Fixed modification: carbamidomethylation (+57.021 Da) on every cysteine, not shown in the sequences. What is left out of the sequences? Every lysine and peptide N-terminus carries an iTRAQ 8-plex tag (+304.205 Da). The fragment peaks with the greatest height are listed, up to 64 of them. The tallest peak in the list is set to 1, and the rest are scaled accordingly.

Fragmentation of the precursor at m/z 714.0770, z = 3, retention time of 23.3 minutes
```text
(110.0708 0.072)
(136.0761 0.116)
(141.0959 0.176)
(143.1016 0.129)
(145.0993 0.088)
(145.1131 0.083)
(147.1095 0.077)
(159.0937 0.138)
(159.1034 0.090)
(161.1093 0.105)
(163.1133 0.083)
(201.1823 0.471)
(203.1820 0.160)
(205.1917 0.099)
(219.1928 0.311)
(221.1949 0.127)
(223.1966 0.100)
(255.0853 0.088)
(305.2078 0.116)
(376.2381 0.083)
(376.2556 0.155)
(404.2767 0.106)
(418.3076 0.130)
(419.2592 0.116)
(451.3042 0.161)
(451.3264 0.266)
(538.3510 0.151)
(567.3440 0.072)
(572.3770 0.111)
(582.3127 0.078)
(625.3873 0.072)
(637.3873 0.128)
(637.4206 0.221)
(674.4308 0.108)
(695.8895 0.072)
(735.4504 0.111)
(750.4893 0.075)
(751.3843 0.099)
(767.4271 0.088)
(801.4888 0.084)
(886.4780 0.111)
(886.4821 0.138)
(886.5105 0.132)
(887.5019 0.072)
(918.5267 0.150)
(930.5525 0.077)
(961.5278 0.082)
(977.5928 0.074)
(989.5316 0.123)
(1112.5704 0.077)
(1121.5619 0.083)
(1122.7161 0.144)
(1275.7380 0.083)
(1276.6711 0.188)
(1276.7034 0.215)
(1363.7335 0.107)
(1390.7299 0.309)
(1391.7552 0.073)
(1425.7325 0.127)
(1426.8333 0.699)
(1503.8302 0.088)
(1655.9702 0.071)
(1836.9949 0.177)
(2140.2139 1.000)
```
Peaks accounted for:
  136.0761 imm Y
  159.0937 imm W
  419.2592 b1
  451.3264 y1
  674.4308 b3
  750.4893 y3
  886.5105 b5
  1276.7034 b8
  1390.7299 b9
  1503.8302 b10
  2140.2139 parent
Top hit: NVRPDYLNNIWK 98%
Calculated mass: 2139.2050 Da; Precursor mass error: +1.9 ppm; Intensity explained: 27%

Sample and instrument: The sample originates from Arachis hypogaea. Recorded for this sample: run type: fraction series; material: shell; extract: high-pH reversed-phase peptide fraction; itraq channels: mixed treatment conditions. Digestion enzyme: trypsin. MS used: TripleTOF 5600.